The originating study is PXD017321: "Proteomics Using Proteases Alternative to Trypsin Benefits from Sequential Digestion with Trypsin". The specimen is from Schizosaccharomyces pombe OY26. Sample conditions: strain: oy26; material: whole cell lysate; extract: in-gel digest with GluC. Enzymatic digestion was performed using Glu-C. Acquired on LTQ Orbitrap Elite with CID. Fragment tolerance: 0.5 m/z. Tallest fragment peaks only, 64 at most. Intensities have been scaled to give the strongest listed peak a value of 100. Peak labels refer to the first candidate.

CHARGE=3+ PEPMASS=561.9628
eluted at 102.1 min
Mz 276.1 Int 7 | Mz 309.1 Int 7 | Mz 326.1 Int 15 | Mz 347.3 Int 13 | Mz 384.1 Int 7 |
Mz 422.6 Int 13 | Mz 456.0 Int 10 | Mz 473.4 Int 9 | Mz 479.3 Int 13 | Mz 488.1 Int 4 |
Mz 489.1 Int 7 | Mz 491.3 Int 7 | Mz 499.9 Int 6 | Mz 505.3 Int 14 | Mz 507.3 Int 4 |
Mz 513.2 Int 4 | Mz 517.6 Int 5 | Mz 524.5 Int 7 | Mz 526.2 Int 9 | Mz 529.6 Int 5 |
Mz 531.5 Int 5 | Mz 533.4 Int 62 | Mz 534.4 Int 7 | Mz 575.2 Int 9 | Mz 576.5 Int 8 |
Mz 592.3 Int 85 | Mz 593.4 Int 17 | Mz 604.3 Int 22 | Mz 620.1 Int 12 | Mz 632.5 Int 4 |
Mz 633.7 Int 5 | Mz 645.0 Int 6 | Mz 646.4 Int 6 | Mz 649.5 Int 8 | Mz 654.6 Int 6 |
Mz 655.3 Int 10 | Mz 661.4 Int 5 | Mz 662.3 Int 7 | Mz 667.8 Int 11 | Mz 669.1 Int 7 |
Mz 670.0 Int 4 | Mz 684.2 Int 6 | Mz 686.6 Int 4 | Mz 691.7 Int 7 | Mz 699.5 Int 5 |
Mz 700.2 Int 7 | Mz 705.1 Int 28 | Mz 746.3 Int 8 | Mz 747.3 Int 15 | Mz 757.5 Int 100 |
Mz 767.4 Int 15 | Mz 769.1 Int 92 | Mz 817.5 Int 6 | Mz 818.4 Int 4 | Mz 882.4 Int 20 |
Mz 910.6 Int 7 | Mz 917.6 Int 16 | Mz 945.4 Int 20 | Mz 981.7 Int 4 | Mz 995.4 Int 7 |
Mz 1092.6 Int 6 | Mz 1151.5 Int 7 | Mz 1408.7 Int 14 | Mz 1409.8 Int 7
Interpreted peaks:
| m/z | ion |
|---|---|
| 276.1 | y2 +KE |
| 347.3 | y3 +A |
| 533.4 | y4 +W |
| 604.3 | y5 +A |
| 767.4 | y6 +Y |
| 882.4 | y7 +D |
| 995.4 | y8 +L |
| 1092.6 | y9 +P |
| 757.5 | y13++ |
| 479.3 | b5 |
| 592.3 | b6 +I |
| 917.6 | b9 +PLD |
| 1151.5 | b11 +YA |
| 576.5 | b11++ |
| 1408.7 | b13 +WA |
| 705.1 | b13++ |
| 769.1 | b14++ +K |
| 575.2 | b6-NH3 |
| 534.4 | y4 isotope |
| 593.4 | b6 isotope |
| 1409.8 | b13 isotope |
Suggested sequence: VAPPNIPLDYAWAKE
Estimated confidence: 99%
Modifications: none | Theoretical neutral mass: 1682.8668 Da | Error: -0.1 ppm | Bond coverage: 11 of 14 | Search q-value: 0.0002 | Observed mass: 1682.867 Da | Order taken from the database: V1-A2, P3-N5